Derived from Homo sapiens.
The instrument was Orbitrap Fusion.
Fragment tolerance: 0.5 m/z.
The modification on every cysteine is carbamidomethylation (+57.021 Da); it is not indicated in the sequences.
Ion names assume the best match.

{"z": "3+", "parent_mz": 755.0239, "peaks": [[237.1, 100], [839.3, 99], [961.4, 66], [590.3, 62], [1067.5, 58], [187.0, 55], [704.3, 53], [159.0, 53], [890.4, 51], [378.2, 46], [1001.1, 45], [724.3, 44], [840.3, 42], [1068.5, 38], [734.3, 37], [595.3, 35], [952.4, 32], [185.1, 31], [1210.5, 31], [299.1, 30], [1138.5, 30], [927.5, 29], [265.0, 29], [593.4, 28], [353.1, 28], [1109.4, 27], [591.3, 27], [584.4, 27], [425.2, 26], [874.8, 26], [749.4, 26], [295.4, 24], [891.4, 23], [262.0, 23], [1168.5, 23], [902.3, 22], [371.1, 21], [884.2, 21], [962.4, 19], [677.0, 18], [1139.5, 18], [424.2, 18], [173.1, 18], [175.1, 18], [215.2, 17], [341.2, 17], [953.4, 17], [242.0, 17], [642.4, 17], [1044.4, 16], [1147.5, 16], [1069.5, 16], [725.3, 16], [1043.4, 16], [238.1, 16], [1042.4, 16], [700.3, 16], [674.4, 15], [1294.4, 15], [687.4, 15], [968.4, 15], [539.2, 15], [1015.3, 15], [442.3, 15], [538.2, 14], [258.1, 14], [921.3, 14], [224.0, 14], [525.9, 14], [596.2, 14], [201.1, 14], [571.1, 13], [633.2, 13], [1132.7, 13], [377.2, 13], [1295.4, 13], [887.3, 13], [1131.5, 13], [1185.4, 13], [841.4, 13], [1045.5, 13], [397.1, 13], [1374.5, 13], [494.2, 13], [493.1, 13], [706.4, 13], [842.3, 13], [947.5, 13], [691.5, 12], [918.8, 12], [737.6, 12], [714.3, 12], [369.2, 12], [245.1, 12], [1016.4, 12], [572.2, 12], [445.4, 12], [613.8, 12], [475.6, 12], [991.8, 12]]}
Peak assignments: 185.1: y1 +R[Label:13C(6)15N(4)]; 378.2: y3 +GK[Label:13C(6)15N(2)]; 590.3: y5 +PD; 704.3: y6 +N; 890.4: y7 +W; 961.4: y8 +A; 1147.5: y10 +SV; 700.3: b6; 902.3: b8 +DS; 1015.3: b9 +L; 201.1: b2-H2O; 593.4: b11-H2O^2; 159.0: imm W; 591.3: y5 isotope; 891.4: y7 isotope; 962.4: y8 isotope; 1016.4: b9 isotope
Best hit: MSQSHEDSLTSVAWNPDGK[Label:13C(6)15N(2)]R[Label:13C(6)15N(4)]
Chance of being right: 0.99
Modified residues: a heavy SILAC label on K19 and a heavy SILAC label on R20
Molecular formula: C81[13C]12H145N23[15N]6O34S
Calculated mass: 2262.0454 Da
Share of listed intensity explained: 23%
Bond coverage: 10 of 19
Protein: WD repeat-containing protein 26 (WDR26, Q9H7D7)
Species: Homo sapiens
Residues whose order the peaks leave open: M1-E6, D7-S8, S11-V12, P16-D17, G18-K19